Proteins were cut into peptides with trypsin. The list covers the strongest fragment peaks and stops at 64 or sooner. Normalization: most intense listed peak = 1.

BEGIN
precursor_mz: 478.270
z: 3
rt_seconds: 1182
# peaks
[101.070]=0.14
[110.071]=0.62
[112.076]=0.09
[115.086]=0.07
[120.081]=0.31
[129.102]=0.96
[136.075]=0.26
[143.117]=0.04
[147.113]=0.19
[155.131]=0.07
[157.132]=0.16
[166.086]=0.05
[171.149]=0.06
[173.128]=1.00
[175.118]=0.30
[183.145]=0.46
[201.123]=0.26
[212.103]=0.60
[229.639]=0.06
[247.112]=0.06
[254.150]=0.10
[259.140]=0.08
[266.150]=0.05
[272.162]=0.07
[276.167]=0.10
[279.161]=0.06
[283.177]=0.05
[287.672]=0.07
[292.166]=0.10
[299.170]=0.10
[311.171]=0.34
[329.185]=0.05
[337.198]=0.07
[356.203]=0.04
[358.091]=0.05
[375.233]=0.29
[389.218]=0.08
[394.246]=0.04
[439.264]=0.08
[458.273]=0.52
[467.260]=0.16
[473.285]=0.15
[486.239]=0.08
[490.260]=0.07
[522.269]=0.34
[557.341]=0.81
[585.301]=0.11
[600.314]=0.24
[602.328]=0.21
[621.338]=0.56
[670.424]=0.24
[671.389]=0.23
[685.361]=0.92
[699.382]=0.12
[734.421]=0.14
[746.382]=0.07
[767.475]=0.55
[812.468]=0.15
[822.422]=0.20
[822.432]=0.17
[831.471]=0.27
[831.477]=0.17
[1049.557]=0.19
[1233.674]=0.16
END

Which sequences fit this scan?
YKPNVPIVM[Oxidation]VTR
Est. probability: 99%

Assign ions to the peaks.
immonium Y (136.075), y1 (175.118), y2-NH3 (259.140), y2 (276.167), b2 (292.166), y5 2+ (311.171), y3 (375.233), b3 (389.218), KPNV internal (439.264), y4-CH4SO (458.273), b4-NH3 (486.239), y4 (522.269), y5-CH4SO (557.341), b5-NH3 (585.301), b5 (602.328), y5 (621.338), y6-CH4SO (670.424), a6 (671.389), b6 (699.382), y6 (734.421), y7-CH4SO (767.475), b7 (812.468), y7 (831.477)